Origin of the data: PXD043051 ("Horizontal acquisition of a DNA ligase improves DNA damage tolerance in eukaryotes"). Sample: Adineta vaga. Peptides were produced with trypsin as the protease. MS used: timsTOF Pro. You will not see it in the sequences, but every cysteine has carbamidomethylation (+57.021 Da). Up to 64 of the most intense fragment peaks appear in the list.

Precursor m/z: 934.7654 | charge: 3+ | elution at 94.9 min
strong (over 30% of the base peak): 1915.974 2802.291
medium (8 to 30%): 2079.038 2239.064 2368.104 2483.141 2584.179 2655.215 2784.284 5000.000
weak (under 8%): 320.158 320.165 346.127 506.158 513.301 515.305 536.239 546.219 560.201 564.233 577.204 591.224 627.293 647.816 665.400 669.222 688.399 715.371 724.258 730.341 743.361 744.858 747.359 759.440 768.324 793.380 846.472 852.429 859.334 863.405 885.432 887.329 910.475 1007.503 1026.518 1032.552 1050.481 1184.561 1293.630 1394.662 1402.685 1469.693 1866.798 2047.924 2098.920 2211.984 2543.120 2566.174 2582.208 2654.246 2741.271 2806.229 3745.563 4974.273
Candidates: {"FATDECYPNLVQIFHDYNEWIK": "90%"}
Formula: C130H180N30O38S; Theoretical neutral mass: 2801.2796 Da; Explained intensity: 67%; Bonds covered: 9 of 21; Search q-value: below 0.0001; Measured neutral mass: 2801.274 Da; Order taken from the database: P8-D16, Y17-W20, I21-K22
Assigned peaks:
b3: 320.158
internal-TDE: 346.127
internal-TDEC: 506.158
a5: 536.239
b5-H2O: 546.219
b5: 564.233
internal-PNLVQI: 665.400
b6: 724.258
y6: 852.429
a7: 859.334
b7: 887.329
y18²⁺: 1184.561
y15: 1915.974
y16: 2079.038
y17: 2239.064
y18: 2368.104
y19: 2483.141
b20: 2543.120
y20-H2O: 2566.174
y20: 2584.179
y21: 2655.215
precursor: 2802.291